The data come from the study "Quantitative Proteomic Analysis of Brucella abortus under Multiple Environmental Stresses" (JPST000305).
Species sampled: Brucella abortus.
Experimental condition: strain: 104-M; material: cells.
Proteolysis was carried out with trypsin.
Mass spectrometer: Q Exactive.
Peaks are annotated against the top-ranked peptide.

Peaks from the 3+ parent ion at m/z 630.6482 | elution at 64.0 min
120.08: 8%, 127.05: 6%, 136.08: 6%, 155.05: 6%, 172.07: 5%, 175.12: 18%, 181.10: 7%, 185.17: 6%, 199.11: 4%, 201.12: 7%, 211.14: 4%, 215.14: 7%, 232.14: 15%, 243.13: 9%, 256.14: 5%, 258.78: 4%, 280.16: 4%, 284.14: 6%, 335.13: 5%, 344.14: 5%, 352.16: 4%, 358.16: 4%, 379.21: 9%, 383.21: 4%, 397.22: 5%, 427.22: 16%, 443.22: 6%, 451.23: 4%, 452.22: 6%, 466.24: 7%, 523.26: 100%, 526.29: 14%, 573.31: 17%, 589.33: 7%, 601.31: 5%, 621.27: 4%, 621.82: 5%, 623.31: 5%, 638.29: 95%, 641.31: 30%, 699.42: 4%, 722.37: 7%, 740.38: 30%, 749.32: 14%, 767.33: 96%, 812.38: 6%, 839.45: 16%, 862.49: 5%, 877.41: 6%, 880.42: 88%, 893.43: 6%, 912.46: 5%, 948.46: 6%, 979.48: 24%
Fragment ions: 175.12 y1+ +R, 232.14 y2+ +G, 379.21 y3+ +F, 466.24 y4+ +S, 523.26 y5+ +G, 638.29 y6+ +D, 767.33 y7+ +E, 880.42 y8+ +L, 172.07 b2+ +GN, 812.38 b8+, 749.32 y7-H2O+, 155.05 b2-NH3+, 352.16 b4-H2O+, 451.23 b5-H2O+, 181.10 int. PT-H2O, 199.11 int. PT, 201.12 int. TV, 215.14 int. LE-CO, 243.13 int. LE, 344.14 int. EVD, 358.16 int. LED, 427.22 int. PTVE, 443.22 int. VEVD, 526.29 int. PTVEV, 641.31 int. PTVEVD, 120.08 imm. F
Proposed peptides:
#1 GNPTVEVDVVLEDGSFGR | 0.99
Mods: none
Formula: C81H128N22O30
Intensity explained: 73%
Bond coverage: 10 of 17
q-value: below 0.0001
Source protein: Enolase (eno, Q57D07)
Order not fixed by the main ion series: G1-N2, P3-D8